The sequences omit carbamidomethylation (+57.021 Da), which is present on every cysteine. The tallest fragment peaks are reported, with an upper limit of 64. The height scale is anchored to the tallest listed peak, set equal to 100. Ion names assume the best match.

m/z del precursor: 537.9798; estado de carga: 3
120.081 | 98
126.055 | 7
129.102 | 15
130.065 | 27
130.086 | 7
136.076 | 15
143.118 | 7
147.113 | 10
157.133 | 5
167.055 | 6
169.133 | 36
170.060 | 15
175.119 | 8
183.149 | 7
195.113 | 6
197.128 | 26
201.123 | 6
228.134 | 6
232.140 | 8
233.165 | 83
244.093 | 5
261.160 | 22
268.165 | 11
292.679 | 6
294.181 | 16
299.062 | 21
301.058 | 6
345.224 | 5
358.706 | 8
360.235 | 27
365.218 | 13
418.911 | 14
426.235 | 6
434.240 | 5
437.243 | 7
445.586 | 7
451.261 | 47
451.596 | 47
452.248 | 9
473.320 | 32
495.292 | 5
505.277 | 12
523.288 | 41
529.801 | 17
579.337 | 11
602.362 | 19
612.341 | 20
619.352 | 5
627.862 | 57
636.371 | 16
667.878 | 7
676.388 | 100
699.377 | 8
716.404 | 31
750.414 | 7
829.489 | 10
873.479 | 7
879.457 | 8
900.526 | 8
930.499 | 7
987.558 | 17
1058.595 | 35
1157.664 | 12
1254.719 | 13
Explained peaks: 147.113 y1+ | 360.235 y3+ | 473.320 y4+ | 602.362 y5+ | 716.404 y6+ | 358.706 y6++ | 829.489 y7+ | 900.526 y8+ | 987.558 y9+ | 1058.595 y10+ | 529.801 y10++ | 1157.664 y11+ | 579.337 y11++ | 1254.719 y12+ | 627.862 y12++ | 418.911 y12+++ | 676.388 y13++ | 451.261 y13+++ | 261.160 b2+ | 129.102 y1-H2O+ | 130.086 y1-NH3+ | 292.679 y5-H2O++ | 699.377 y6-NH3+ | 619.352 y12-NH3++ | 667.878 y13-NH3++ | 233.165 a2+ | 169.133 int(PV-CO) | 195.113 int(PP) | 197.128 int(PV) | 228.134 int(LN) | 244.093 int(NE) | 268.165 int(PVA) | 294.181 int(PPV) | 365.218 int(PPVA) | 426.235 int(PVASA) | 452.248 int(PPVAS) | 523.288 int(PPVASA) | 120.081 imm(F) | 451.596 y13+++ isotope
Assignment: LFPPVASALNELGRK, confident, 99%
Modifications: none | Elemental formula: C74H122N20O20 | Mass error: +1.9 ppm | Protein match: Beta-lactamase domain protein (Cthe_1485, A3DFI5) | Stretches of unproven order: L1-F2, G13-R14

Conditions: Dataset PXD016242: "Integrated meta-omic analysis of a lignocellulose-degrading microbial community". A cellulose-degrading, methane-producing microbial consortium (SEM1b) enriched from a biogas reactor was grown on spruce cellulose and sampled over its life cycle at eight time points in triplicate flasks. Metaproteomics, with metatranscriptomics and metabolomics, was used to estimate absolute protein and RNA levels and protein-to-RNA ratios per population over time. Conditions of this sample: organism: SEM1b microbial consortium (Ruminiclostridium thermocellum, Coprothermobacter proteolyticus, Methanothermobacter thermautotrophicus and others); material: cells from culture; medium: spruce cellulose medium; time: 23 h. Digestion was done with trypsin. MS instrument: Q Exactive | fragmentation: HCD.